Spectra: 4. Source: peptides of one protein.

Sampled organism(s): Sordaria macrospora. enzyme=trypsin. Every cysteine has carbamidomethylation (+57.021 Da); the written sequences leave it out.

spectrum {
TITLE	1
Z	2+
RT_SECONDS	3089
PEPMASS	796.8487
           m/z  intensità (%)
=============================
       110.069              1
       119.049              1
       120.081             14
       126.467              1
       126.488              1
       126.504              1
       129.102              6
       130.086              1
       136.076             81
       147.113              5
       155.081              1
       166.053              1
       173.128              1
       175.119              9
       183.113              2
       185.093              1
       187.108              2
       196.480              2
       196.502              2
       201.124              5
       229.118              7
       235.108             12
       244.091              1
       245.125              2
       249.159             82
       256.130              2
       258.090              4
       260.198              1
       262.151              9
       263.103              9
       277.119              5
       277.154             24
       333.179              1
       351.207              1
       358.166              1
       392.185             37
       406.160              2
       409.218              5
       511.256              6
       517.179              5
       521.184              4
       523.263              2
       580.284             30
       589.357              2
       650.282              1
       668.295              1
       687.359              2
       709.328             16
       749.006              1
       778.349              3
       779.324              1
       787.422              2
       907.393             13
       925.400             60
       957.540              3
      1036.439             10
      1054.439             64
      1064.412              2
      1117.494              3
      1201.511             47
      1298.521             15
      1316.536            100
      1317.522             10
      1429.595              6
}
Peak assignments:
mz,ion
175.12,y1
262.15,y2
409.22,y3
523.26,y4
580.28,y5
709.33,y6
925.40,y8
1054.44,y9
1201.51,y10
1316.54,y11
277.15,b2
392.19,b3
668.30,b5
245.13,y2-NH3
778.35,y7-H2O
907.39,y8-H2O
1036.44,y9-H2O
1298.52,y11-H2O
650.28,b5-H2O
779.32,b6-H2O
249.16,a2
201.12,internal LD-CO
229.12,internal LD
235.11,internal FS
263.10,internal DF
277.12,internal FE
406.16,internal FEE
521.18,internal DFEE
120.08,Imm-F
136.08,Imm-Y
Match: YLDFEESEGNFSR
Match probability: 99%
Lower-ranked matches: -

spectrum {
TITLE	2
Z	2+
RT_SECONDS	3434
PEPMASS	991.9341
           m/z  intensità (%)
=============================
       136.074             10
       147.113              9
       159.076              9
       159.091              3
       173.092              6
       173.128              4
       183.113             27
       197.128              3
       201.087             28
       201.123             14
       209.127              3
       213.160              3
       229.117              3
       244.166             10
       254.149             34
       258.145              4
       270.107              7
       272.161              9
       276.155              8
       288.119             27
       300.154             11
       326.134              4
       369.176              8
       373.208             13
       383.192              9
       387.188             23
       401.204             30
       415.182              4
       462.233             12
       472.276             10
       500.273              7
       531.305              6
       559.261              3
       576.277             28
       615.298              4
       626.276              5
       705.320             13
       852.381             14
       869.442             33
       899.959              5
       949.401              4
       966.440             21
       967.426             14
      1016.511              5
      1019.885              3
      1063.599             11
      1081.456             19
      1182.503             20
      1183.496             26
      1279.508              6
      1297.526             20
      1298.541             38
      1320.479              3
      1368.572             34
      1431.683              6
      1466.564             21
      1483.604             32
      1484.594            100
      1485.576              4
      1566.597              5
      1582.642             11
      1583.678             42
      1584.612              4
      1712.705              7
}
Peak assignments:
mz,ion
147.11,y1
276.16,y2
462.23,y3
576.28,y4
705.32,y5
852.38,y6
966.44,y7
1081.46,y8
1182.50,y9
1297.53,y10
1368.57,y11
1483.60,y12
1582.64,y13
201.12,b2
272.16,b3
401.20,b4
500.27,b5
615.30,b6
258.15,y2-H2O
949.40,y7-NH3
1279.51,y10-H2O
1466.56,y12-NH3
183.11,b2-H2O
254.15,b3-H2O
383.19,b4-H2O
173.13,a2
244.17,a3
373.21,a4
472.28,a5
159.08,internal SA
173.09,internal AE-CO
201.09,internal AE
229.12,internal EV
270.11,internal SAE-H2O
288.12,internal SAE
300.15,internal AEV
387.19,internal SAEV
415.18,internal AEVD
159.09,Imm-W
1183.50,y9 M+1
Match: LSAEVDADTDNFENWEK
Match probability: 99%
Lower-ranked matches: -

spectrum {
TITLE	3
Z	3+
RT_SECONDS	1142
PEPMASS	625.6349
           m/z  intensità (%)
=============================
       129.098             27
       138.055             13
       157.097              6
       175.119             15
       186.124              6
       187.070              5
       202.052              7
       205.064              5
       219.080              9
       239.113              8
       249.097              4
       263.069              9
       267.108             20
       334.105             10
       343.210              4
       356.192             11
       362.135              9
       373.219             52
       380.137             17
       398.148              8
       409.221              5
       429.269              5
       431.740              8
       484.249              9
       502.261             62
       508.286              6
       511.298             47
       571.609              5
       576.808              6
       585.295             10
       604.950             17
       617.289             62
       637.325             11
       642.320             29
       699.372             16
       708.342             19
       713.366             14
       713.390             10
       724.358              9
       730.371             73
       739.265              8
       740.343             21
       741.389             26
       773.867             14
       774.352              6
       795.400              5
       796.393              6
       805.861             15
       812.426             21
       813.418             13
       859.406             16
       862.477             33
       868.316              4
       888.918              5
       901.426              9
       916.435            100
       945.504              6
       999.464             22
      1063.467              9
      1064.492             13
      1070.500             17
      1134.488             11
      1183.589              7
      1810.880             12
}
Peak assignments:
mz,ion
175.12,y1
373.22,y3
502.26,y4
617.29,y5
730.37,y6
859.41,y7
916.44,y8
1063.47,y9
157.10,b2
585.30,b6
642.32,b7
741.39,b8
812.43,b9
356.19,y3-NH3
484.25,y4-H2O
724.36,b8-NH3
795.40,b9-NH3
999.46,b11-NH3
186.12,a3
713.39,a8
187.07,internal GE
205.06,internal M(+15.99)G
219.08,internal AM(+15.99)
334.11,internal M(+15.99)GE
Match: VGGKENGVAM(+15.99)GELDEPTR
Match probability: 99%
Lower-ranked matches: -
Likely interfering peptide: HEMPEDEM(+15.99)PKEVAYR (3+), giving b2 267.11, b3 398.15, y3 409.22, y4 508.29, y5 637.33, b6 739.27, y7 862.48, b7 868.32

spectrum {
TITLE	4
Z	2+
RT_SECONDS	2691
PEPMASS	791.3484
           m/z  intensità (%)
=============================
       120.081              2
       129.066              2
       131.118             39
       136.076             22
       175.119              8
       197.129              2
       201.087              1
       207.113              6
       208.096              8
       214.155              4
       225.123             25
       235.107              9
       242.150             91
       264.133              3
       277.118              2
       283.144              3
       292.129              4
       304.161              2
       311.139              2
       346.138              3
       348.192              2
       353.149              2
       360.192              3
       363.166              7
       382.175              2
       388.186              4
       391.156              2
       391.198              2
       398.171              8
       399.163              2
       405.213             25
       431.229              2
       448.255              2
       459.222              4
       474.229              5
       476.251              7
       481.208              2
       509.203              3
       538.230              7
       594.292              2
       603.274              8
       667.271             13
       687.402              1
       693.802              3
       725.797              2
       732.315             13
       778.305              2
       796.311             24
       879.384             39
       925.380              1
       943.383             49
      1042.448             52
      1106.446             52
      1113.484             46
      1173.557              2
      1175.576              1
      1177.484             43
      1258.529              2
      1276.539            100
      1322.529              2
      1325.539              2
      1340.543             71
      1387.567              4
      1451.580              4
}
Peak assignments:
mz,ion
175.12,y1
304.16,y2
391.20,y3
538.23,y4
667.27,y5
796.31,y6
943.38,y7
1106.45,y8
1177.48,y9
1340.54,y10
242.15,b2
405.21,b3
476.25,b4
474.23,y4-CH4SO
603.27,y5-CH4SO
732.32,y6-CH4SO
778.31,y6-H2O
879.38,y7-CH4SO
925.38,y7-H2O
1042.45,y8-CH4SO
1113.48,y9-CH4SO
1322.53,y10-H2O
1451.58,y11-NH3
725.80,y11-H2O(2+)
225.12,b2-NH3
388.19,b3-NH3
459.22,b4-NH3
214.16,a2
448.26,a4
207.11,internal YA-CO
235.11,internal YA
264.13,internal QY-CO
277.12,internal FE
283.14,internal YF-CO
292.13,internal QY
311.14,internal YF
363.17,internal QYA
382.18,internal AYF
398.17,internal YAY
120.08,Imm-F
136.08,Imm-Y
Match: LQYAYFEEM(+15.99)SER
Match probability: 99%
Lower-ranked matches: -

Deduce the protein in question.
Pre-mRNA-processing factor 39 (SMACR_04574, A0A8S9A5R6).

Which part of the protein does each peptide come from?
LSAEVDADTDNFENWEK (20-36), YLDFEESEGNFSR (283-295), LQYAYFEEMSER (352-363), VGGKENGVAMGELDEPTR (544-561).

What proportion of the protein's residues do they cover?
Of the 589 residues in the protein, the peptides cover 60, or 10%.